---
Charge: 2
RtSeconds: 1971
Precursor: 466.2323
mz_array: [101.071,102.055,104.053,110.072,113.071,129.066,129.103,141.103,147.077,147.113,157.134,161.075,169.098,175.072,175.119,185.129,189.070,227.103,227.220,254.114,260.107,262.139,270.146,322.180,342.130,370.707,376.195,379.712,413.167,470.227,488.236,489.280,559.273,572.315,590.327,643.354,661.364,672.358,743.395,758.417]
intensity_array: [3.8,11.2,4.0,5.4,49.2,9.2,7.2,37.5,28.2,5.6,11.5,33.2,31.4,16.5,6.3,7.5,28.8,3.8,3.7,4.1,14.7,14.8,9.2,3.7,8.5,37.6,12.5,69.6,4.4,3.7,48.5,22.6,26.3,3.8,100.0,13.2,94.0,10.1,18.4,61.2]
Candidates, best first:
#1 GMALAPEDK: very high
Modifications: none | Calculated monoisotopic mass: 930.4481 Da | Error: +2.1 ppm | Cleavages seen: 6 of 8 | Protein match: Vitellogenin 3, phosvitinless isoform X1 (vtg3, A0AC58GPD5) | Precursor neutral mass: 930.450 Da | Residues whose order the peaks leave open: G1-M2, P6-E7
Annotation: immonium E 102.055; immonium M 104.053; y1-H2O 129.103; y1 147.113; a2 161.075; b2 189.070; b3 260.107; y2 262.139; internal PED 342.130; internal APED 413.167; y4-H2O 470.227; y4 488.236; y5 559.273; y6 672.358; y7 743.395

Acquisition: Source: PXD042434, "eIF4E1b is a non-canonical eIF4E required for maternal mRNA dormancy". The sample material stems from Danio rerio. The protein sample was treated with trypsin for digestion. Fragmentation mode: HCD.